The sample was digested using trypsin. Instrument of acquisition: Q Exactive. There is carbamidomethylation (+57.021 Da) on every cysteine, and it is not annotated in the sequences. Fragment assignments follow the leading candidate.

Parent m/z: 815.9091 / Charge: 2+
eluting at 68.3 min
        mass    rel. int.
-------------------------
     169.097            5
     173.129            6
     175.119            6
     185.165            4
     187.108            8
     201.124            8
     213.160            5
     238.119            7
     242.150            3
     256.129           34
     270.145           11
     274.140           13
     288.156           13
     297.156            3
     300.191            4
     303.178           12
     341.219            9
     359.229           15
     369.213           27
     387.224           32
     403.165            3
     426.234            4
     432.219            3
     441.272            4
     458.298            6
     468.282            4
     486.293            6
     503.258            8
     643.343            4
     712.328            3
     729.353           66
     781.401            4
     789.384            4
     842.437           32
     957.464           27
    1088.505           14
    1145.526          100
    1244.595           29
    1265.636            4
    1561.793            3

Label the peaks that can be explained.
169.097 b2-H2O+, 173.129 int(SL-CO), 175.119 y1+, 185.165 int(LV-CO), 187.108 b2+, 201.124 int(SL), 213.160 int(LV), 256.129 b3-H2O+, 270.145 int(SSL-H2O), 274.140 b3+, 288.156 int(SSL), 300.191 int(SLV), 303.178 y2+, 359.229 a4+, 369.213 b4-H2O+, 387.224 b4+, 403.165 int(VGMD), 432.219 y3+, 458.298 a5+, 468.282 b5-H2O+, 486.293 b5+, 503.258 y4+, 712.328 y6-NH3+, 729.353 y6+, 789.384 b8+, 842.437 y7+, 957.464 y8+, 1088.505 y9+, 1145.526 y10+, 1244.595 y11+

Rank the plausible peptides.
VSSLVGMDIPEAEQR
Posterior probability: 0.99

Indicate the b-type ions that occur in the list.
b2, b3, b4, b5 and b8.